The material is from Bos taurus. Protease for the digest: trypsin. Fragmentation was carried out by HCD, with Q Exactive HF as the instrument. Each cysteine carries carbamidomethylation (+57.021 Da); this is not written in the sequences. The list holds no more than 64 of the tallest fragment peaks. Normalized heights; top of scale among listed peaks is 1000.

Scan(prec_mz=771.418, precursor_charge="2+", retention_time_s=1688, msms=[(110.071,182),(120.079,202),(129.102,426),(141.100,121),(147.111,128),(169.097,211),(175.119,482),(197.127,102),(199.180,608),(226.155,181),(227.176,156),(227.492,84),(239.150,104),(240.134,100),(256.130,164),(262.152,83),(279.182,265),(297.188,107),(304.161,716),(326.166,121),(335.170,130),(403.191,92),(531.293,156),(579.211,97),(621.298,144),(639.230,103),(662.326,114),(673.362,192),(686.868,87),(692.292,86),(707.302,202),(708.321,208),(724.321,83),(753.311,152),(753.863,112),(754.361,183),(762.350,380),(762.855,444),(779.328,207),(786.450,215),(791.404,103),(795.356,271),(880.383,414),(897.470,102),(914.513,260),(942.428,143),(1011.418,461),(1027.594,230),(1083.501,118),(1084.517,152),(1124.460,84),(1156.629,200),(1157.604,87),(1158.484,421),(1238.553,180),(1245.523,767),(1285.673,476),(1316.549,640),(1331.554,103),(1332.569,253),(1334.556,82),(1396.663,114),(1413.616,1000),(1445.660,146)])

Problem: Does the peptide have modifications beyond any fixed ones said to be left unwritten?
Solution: The answer is no.

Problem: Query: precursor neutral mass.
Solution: 1540.821 Da, where the mass equals 2 times (m/z − 1.00728).

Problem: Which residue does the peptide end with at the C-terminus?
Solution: R, that is, arginine.

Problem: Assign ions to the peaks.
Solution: y1 (175.119), y5 (673.362), y6 (786.450), y7 (914.513), y8 (1027.594), y9 (1156.629), y10 (1285.673), y7-NH3 (897.470), b2-H2O (239.150), b2-NH3 (240.134)

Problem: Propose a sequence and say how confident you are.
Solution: KQEELQLLEQQR
Certainty: 99%
Further peaks fit a co-eluting peptide: KPASFMTSICDER (2+, m/z 771.36): b2 (226.155), y2 (304.161), b5 (531.293), y7 (880.383), y8 (1011.418), y9 (1158.484), b11 (1238.553), y10 (1245.523), y12 (1413.616)